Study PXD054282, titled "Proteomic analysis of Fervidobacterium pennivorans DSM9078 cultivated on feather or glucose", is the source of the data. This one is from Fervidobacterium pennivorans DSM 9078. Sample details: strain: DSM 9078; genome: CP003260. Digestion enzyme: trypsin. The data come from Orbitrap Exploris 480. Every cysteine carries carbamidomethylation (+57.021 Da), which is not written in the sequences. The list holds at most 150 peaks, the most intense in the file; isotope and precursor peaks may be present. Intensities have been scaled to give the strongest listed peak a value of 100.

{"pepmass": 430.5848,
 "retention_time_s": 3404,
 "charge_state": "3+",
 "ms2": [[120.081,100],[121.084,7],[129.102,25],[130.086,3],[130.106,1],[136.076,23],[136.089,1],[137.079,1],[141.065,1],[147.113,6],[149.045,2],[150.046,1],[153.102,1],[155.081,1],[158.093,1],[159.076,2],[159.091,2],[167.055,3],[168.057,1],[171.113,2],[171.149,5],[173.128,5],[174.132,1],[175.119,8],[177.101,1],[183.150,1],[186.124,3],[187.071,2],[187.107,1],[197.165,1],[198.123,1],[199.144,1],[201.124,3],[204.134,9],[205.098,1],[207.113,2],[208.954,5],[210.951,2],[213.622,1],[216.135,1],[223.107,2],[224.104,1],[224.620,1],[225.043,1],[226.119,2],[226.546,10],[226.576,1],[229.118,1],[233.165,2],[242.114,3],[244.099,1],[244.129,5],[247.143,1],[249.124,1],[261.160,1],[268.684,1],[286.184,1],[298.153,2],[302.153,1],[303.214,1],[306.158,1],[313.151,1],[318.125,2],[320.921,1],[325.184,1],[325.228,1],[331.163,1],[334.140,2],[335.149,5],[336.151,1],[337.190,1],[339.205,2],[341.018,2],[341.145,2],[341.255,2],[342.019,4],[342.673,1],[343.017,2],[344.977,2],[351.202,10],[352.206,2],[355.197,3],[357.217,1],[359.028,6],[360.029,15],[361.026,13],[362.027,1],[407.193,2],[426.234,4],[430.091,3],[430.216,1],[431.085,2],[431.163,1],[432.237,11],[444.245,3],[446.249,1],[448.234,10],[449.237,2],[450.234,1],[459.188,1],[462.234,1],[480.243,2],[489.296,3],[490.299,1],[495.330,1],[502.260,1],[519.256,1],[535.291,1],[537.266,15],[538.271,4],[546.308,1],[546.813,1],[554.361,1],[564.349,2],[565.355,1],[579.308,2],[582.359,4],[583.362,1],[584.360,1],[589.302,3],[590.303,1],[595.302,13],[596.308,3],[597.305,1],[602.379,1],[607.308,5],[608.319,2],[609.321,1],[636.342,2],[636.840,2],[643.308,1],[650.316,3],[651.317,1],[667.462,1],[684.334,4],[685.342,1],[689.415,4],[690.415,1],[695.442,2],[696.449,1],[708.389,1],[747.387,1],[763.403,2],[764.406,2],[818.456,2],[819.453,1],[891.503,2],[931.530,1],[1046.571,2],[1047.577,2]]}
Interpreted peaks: 120.08: imm. F; 121.08: imm. F isotope; 158.09: y1-NH3; 175.12: y1; 224.10: internal PGS-H2O; 224.62: y3++; 242.11: internal PGS; 298.15: y4++; 318.13: y2-NH3; 335.15: y2; 336.15: y2 isotope; 341.26: b3; 355.20: internal IPGS; 448.23: y3; 449.24: y3 isotope; 495.33: b5; 564.35: b6-H2O; 565.36: b6-H2O isotope; 582.36: b6; 583.36: b6 isotope; 595.30: y4; 596.31: y4 isotope; 695.44: b7; 696.45: b7 isotope; 708.39: y5
ID: KVIPGSLFICR, 0.99
PTMs: only the fixed ones | Calculated mass: 1288.7326 Da | Explained intensity: 35% | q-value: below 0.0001 | Source protein: UDP-N-acetylmuramyl-tripeptide synthetase (murE, H9UAV4) | Protein positions: 37-47 | Protein's organism: Fervidobacterium pennivorans | Stretches of unproven order: K1-I3, P4-G5
Likely also present: KDLSYFGEFGK [z=3] - 147.11: y1; 204.13: y2; 244.13: b2; 351.20: y3; 444.25: b4; 480.24: y4; 537.27: y5; 607.31: b5; 684.33: y6